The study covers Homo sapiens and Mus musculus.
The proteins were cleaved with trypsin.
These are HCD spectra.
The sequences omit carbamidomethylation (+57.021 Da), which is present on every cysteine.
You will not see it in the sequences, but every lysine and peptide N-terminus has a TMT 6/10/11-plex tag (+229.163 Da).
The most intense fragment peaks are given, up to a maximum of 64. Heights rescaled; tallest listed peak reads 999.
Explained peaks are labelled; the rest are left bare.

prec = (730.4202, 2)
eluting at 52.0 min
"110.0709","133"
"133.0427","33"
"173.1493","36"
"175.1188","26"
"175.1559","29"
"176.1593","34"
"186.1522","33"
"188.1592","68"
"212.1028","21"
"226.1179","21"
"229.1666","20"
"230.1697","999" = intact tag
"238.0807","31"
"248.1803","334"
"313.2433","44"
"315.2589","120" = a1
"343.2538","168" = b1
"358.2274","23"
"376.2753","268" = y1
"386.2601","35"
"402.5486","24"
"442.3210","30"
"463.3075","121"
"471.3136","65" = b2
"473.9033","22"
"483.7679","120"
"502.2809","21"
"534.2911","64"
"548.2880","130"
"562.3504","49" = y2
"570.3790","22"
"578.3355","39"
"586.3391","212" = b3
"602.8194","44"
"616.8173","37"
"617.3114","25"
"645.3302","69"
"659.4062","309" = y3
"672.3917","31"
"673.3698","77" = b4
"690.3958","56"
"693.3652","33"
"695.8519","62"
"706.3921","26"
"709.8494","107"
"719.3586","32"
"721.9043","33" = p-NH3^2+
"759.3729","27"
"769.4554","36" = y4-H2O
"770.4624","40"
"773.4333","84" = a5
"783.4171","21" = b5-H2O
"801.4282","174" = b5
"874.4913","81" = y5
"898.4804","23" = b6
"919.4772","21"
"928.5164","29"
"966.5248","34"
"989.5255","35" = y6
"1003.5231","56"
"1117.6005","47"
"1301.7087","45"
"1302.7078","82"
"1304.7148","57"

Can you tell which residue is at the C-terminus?
K, lysine.

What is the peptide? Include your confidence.
LQDSQPWK
Confidence: 99%
Competing matches: none found

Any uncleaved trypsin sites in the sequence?
Missed sites: 0.

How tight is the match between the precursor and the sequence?
The theoretical m/z is 730.4191, which gives an error of +1.5 ppm.

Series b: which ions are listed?
b1, b2, b3, b4, b5 and b6.

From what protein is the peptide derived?
MKIAA0225 protein (Nup205, Q6ZQG1, Mus musculus), residues 373 to 380.